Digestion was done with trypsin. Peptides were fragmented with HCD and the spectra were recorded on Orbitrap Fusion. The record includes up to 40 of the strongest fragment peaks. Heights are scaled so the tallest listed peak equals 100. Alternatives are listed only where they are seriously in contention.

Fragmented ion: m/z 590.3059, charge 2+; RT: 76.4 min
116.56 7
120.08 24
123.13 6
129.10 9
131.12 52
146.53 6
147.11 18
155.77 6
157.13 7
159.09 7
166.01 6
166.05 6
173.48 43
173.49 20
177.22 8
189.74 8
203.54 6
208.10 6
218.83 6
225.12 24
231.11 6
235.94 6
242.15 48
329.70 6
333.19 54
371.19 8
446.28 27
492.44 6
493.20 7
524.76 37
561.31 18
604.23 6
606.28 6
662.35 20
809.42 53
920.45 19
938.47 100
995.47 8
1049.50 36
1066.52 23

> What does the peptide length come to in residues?
Length: 9 residues.

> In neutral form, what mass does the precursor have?
With 1.00728 as the proton mass, (m/z − 1.00728) × 2 = 1178.597 Da.

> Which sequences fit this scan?
IQEFTDLWK [99%]

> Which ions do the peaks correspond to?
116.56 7 ?
120.08 24 imm F
123.13 6 ?
129.10 9 y(1)-H2O
131.12 52 ?
146.53 6 ?
147.11 18 y(1)
155.77 6 ?
157.13 7 ?
159.09 7 imm W
166.01 6 ?
166.05 6 ?
173.48 43 ?
173.49 20 ?
177.22 8 ?
189.74 8 ?
203.54 6 ?
208.10 6 ?
218.83 6 ?
225.12 24 b(2)-NH3
231.11 6 ?
235.94 6 ?
242.15 48 b(2)
329.70 6 ?
333.19 54 y(2)
371.19 8 b(3)
446.28 27 y(3)
492.44 6 ?
493.20 7 internal EFTD
524.76 37 y(8)-H2O^2
561.31 18 y(4)
604.23 6 ?
606.28 6 ?
662.35 20 y(5)
809.42 53 y(6)
920.45 19 y(7)-H2O
938.47 100 y(7)
995.47 8 ?
1049.50 36 y(8)-NH3
1066.52 23 y(8)

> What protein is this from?
Periplasmic [NiFe] hydrogenase large subunit (hynA-1, Q72AS0), residues 254 to 262.